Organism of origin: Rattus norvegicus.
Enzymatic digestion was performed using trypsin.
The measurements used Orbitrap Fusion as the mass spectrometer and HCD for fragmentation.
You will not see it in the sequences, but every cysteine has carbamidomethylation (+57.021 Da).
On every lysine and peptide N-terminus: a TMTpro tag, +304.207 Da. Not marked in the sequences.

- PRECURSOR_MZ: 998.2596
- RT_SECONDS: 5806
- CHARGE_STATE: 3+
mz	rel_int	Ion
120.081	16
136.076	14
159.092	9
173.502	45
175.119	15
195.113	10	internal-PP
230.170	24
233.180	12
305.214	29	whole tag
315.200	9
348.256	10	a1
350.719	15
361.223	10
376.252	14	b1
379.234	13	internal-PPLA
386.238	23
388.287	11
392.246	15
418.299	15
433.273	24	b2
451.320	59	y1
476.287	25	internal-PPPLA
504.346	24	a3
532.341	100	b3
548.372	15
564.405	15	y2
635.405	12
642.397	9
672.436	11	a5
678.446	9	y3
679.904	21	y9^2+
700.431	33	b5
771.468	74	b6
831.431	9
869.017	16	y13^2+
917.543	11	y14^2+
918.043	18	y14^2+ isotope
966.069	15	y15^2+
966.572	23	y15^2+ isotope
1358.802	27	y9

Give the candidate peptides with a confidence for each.
AGVPAAPPPPPPPLAPPLIMENLK [99%]

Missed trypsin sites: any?
Missed sites: 0.

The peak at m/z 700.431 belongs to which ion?
The peak at m/z 700.431 is b5: the first 5 residues (AGVPA), charge 1+.

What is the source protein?
Leiomodin-1 (Lmod1, A0A0G2K0D3), residues 523 to 546.

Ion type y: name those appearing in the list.
y1, y2, y3, y9, y13, y14 and y15.